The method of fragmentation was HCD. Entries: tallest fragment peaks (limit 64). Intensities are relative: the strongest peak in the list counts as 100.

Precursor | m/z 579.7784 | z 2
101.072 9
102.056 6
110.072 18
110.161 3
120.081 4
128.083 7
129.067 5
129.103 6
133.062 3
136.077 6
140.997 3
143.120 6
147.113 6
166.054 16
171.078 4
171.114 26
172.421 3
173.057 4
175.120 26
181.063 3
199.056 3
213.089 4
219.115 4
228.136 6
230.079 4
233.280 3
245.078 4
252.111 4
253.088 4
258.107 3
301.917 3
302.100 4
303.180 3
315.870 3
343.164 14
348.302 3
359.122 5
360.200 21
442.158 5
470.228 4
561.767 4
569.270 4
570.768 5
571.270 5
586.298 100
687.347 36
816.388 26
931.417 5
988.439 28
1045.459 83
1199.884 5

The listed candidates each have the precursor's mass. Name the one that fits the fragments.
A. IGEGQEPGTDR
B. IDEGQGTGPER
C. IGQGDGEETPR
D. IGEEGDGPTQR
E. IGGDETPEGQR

Result: E, IGGDETPEGQR. Matching b and y ions: 4 for A, 2 for B, 4 for C, 5 for D and 12 for E.

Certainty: confident
Fragment assignments: imm. Q at 101.072 | imm. E at 102.056 | a2 at 143.120 | b2 at 171.114 | internal-GD at 173.057 | y1 at 175.120 | b3 at 228.136 | internal-GGD at 230.079 | internal-DE at 245.078 | internal-GDE at 302.100 | y2 at 303.180 | b4 at 343.164 | internal-GGDE at 359.122 | y3 at 360.200 | y5-NH3 at 569.270 | parent-H2O++ at 570.768 | parent-H2O++ M+1 at 571.270 | y5 at 586.298 | y6 at 687.347 | y7 at 816.388 | y8 at 931.417 | y9 at 988.439 | y10 at 1045.459